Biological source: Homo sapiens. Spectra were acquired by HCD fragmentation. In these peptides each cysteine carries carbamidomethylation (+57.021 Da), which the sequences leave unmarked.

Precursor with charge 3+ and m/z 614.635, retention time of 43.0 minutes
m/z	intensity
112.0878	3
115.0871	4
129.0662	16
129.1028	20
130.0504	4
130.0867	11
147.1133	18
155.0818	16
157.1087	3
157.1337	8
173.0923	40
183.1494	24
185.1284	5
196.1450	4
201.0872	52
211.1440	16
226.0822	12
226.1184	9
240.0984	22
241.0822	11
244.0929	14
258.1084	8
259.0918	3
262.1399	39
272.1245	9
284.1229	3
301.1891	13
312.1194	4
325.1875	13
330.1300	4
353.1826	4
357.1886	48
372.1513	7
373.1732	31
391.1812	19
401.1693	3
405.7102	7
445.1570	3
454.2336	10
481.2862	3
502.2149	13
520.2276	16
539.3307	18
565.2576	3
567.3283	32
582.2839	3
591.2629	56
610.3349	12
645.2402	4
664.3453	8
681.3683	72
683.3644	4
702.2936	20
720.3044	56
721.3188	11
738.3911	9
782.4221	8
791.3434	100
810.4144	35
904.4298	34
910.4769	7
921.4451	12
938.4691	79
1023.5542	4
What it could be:
1) AERPLNEQIAEAEEDK, near certain
Modifications: none
Formula: C76H124N22O31
Monoisotopic mass: 1840.8803 Da
Backbone bonds with an ion: 13 of 15
From protein: Secretogranin-3 (SCG3, Q8WXD2)
Taxon: Homo sapiens
Residues whose order the peaks leave open: A1-E2, P4-L5
Peak annotations: 112.0878 imm(R-NH3), 129.1028 y1-H2O, 130.0867 y1-NH3, 147.1133 y1, 157.1337 int. IA-CO, 173.0923 a2, 183.1494 int. PL-CO, 185.1284 int. IA, 201.0872 b2, 211.1440 int. PL, 226.0822 int. NE-H2O, 240.0984 int. EQ-H2O, 241.0822 int. EE-H2O, 244.0929 int. NE, 258.1084 int. EQ, 259.0918 int. EE, 262.1399 y2, 272.1245 int. AEA, 312.1194 int. EAE-H2O, 325.1875 int. PLN, 330.1300 int. EAE, 357.1886 b3, 372.1513 int. NEQ, 373.1732 y3-H2O, 391.1812 y3, 401.1693 int. AEAE, 405.7102 b7++, 445.1570 int. AEED, 454.2336 int. PLNE, 481.2862 int. RPLN, 502.2149 y4-H2O, 520.2276 y4, 539.3307 a5, 567.3283 b5, 591.2629 y5, 664.3453 b6-NH3, 681.3683 b6, 702.2936 y6-H2O, 720.3044 y6, 782.4221 a7, 791.3434 y7, 810.4144 b7, 904.4298 y8, 910.4769 a8, 921.4451 b8-NH3, 938.4691 b8